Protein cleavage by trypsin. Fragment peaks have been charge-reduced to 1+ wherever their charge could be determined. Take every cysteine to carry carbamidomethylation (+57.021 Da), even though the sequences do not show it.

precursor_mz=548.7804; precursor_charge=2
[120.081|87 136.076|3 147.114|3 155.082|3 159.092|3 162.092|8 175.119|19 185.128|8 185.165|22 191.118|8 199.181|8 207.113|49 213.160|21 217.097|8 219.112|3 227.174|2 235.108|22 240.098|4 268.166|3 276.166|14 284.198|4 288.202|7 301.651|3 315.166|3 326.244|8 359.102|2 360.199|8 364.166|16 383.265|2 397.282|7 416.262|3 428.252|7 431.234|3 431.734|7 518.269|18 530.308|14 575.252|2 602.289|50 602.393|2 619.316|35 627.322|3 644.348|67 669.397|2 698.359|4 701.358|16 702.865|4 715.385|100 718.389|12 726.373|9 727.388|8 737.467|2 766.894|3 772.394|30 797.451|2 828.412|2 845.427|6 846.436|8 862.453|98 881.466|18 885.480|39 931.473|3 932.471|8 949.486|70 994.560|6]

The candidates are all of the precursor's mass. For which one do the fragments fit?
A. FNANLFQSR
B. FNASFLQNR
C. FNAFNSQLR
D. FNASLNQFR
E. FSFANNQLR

Choice E, FSFANNQLR. Matches among the b and y ions: 2 for A, 3 for B, 4 for C, 2 for D and 10 for E.

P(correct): 99%
Ion assignments: y1 = 175.119; y2 = 288.202; y3 = 416.262; y4 = 530.308; y5 = 644.348; y6 = 715.385; y7 = 862.453; y7²⁺ = 431.734; y8 = 949.486; b2 = 235.108; y5-NH3 = 627.322; y6-NH3 = 698.359; y7-NH3 = 845.427; y8-H2O = 931.473; b2-H2O = 217.097; b3-H2O = 364.166; a2 = 207.113; internal FA-CO = 191.118; internal FA = 219.112; immonium F = 120.081